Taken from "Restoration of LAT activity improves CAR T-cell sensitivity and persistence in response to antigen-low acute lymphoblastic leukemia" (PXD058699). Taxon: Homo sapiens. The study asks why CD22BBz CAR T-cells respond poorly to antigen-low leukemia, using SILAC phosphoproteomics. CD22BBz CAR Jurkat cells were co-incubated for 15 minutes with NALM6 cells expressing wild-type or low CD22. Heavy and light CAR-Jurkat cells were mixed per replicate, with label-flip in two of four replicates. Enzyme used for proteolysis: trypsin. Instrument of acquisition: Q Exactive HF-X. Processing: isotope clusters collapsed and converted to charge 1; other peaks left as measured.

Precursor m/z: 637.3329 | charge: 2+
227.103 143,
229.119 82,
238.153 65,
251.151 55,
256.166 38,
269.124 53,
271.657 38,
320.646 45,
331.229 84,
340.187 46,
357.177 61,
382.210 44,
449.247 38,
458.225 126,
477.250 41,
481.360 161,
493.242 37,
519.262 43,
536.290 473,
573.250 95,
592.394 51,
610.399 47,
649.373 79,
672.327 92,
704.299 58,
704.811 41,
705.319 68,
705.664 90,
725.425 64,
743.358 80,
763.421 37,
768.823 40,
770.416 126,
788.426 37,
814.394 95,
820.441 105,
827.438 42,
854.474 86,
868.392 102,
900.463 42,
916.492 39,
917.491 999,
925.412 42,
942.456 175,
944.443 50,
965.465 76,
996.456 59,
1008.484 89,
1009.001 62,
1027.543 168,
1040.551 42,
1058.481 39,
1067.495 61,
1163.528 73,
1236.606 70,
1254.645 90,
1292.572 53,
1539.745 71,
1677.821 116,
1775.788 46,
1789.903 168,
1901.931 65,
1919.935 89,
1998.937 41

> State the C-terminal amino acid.
Arginine, symbol R.

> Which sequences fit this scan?
LDQPGNLPGSNR[Label:13C(6)]
Posterior probability: 0.99

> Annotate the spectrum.
229.119: b2+, 269.124: PGN internal, 357.177: b3+, 382.210: PGNL internal, 493.242: b5-H2O+, 519.262: y5-NH3+, 536.290: y5+, 649.373: y6+, 763.421: y7+, 820.441: y8+, 900.463: y9-NH3+, 917.491: y9+, 1027.543: y10-H2O+

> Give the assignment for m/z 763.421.
The signal at m/z 763.421 corresponds to y7+, namely the last 7 residues (NLPGSNR), charge 1+.

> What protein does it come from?
Proliferation marker protein Ki-67 (MKI67, P46013), residues 1806 to 1817.

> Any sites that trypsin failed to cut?
No.